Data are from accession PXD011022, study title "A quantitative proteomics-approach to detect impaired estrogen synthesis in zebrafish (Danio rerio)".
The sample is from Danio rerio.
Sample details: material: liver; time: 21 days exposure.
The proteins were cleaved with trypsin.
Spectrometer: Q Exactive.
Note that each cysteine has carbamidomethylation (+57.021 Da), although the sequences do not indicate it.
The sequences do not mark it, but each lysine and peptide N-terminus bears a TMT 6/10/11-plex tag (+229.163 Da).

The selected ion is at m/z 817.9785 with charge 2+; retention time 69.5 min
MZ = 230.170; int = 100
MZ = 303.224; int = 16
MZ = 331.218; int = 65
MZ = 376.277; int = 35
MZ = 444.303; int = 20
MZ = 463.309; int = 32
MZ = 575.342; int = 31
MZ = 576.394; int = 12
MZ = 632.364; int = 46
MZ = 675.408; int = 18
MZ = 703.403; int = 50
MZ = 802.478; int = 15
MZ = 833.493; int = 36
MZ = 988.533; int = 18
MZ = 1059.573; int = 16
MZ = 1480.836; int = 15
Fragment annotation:
- y1 +K, 376.28
- y2 +S, 463.31
- y3 +I, 576.39
- y6 +GEA, 833.49
- b1 +T, 331.22
- b2 +I, 444.30
- b3 +M, 575.34
- b4 +G, 632.36
- b5 +A, 703.40
- b6 +V, 802.48
- b8 +GE, 988.53
- b9 +A, 1059.57
- a1, 303.22
- a5, 675.41
- whole tag, 230.17
Candidates:
1. TIMGAVGEAISK, very high, 99%
Modifications: only the fixed ones
Calculated monoisotopic mass: 1633.9479 Da
Error: -3.3 ppm
Explained intensity: 97%
Cleavages seen: 10 of 11
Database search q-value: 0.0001
Residues the ladder does not order: G7-E8